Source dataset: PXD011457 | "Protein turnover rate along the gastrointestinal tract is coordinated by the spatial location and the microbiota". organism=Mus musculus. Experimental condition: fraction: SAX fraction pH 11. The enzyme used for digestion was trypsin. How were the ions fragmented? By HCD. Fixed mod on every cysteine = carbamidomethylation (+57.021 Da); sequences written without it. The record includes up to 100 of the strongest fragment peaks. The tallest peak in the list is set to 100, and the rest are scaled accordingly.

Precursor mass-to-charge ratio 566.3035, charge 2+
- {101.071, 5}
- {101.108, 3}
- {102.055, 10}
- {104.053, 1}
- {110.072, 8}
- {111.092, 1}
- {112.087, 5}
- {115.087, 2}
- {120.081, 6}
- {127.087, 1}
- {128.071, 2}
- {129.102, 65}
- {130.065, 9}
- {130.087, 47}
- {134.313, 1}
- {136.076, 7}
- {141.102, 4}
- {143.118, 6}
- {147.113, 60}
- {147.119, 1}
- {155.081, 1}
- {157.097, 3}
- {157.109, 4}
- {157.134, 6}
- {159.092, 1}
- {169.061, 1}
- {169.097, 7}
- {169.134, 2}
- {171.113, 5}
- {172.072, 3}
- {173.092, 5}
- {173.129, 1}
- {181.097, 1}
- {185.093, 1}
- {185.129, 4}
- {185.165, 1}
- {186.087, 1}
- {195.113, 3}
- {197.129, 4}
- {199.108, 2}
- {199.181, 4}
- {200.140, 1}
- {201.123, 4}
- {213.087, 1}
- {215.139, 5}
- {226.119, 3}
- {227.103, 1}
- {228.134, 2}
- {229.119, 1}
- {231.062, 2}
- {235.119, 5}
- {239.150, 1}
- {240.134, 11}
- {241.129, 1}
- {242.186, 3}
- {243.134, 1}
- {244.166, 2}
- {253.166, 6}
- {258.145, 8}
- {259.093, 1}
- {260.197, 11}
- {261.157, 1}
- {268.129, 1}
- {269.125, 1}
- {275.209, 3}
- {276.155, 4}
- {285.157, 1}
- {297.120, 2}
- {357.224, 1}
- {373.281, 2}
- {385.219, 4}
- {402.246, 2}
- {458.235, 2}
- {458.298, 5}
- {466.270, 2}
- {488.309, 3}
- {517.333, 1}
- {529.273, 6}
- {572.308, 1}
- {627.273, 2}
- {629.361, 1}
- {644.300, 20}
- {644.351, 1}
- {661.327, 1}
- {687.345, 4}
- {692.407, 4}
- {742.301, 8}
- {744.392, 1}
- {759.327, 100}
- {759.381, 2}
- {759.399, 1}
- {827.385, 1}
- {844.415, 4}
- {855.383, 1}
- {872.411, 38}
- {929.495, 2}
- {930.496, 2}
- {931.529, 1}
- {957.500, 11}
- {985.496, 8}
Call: REATADDLIK [99%]
Calculated mass: 1130.5932 Da; Precursor error: -0.6 ppm; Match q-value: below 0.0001; Protein's organism: Mus musculus; Observed mass: 1130.592 Da; Stretches of unproven order: R1-T4
Ions assigned:
- 101.108: K immonium
- 102.055: E immonium
- 112.087: R-NH3 immonium
- 129.102: y1-H2O
- 130.087: y1-NH3
- 147.113: y1
- 155.081: int(AT-H2O)
- 173.092: int(AT)
- 201.123: int(DL-CO)
- 229.119: int(DL)
- 231.062: int(DD)
- 242.186: y2-H2O
- 260.197: y2
- 269.125: b2-NH3
- 373.281: y3
- 458.235: b4
- 488.309: y4
- 529.273: b5
- 627.273: b6-NH3
- 644.300: b6
- 742.301: b7-NH3
- 759.327: b7
- 844.415: a8
- 855.383: b8-NH3
- 872.411: b8
- 957.500: a9
- 985.496: b9